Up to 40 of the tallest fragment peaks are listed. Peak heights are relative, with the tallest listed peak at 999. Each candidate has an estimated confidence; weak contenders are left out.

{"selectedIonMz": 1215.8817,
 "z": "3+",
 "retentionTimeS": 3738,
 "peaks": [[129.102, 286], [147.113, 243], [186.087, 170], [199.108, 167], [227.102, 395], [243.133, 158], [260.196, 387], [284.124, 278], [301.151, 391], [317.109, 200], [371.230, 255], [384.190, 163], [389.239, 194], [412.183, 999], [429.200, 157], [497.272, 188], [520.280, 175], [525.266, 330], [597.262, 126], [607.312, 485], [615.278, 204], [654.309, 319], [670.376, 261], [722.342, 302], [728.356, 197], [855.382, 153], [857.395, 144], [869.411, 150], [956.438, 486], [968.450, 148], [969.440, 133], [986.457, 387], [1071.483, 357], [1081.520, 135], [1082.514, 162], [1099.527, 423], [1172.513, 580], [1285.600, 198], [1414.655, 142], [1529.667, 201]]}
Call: [Acetyl]-ASNDKGLEEIPEGQIESNYDEITDSFDSMELK
Assignment confidence: 75%
Alternative assignments: ASNDK[Acetyl]GLEEIPEGQIESNYDEITDSFDSMELK, 20%
Too few site-determining ions to place the modification firmly.
Precursor neutral mass: 3644.623 Da
Fragment annotation, assuming the first: y1-H2O 129.102 | y1 147.113 | int. GQ 186.087 | int. PE-CO 199.108 | int. PE 227.102 | int. LE 243.133 | y2 260.196 | int. PEG 284.124 | int. DKG 301.151 | int. SND 317.109 | y3-H2O 371.230 | y3 389.239 | int. PEGQ 412.183 | b8²⁺ 429.200 | y4 520.280 | int. PEGQI 525.266 | b6-H2O 597.262 | y5 607.312 | b6 615.278 | b12-H2O²⁺ 654.309 | y6 722.342 | b7 728.356 | b8 857.395 | y7 869.411 | y8 956.438 | b10-H2O 1081.520 | b10-NH3 1082.514 | b10 1099.527 | y10 1172.513 | y11 1285.600 | y12 1414.655 | y13 1529.667

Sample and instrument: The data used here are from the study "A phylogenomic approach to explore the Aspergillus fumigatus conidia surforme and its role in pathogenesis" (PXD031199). Conditions of this sample: material: conidial surface peptides (trypsin shaving); medium: potato dextrose agar. Protease: trypsin. What were the spectra measured on? Q Exactive HF.